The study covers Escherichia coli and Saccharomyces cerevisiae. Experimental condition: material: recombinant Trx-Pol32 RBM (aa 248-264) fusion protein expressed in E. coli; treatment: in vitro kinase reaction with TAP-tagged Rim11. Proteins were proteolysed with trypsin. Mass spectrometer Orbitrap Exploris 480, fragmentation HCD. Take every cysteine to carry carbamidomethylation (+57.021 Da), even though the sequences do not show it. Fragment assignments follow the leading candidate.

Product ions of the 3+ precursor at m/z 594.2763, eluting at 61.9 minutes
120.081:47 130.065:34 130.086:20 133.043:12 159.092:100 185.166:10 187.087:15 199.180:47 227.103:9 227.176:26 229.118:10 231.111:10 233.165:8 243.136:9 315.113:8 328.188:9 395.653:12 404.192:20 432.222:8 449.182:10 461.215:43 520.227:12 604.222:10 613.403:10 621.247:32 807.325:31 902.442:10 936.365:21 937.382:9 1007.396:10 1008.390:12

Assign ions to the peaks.
120.08	Imm-F
130.09	y1-NH3
133.04	Imm-C(cam)
159.09	Imm-W
199.18	a2
227.18	b2
231.11	y4++
315.11	internal CGP
395.65	y6-NH3++
404.19	y3
449.18	internal DFW
461.22	y4
604.22	y5-NH3
621.25	y5
807.33	y6
936.37	y7
1007.40	y8

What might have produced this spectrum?
ILVDFWAEWCGPCK (0.99)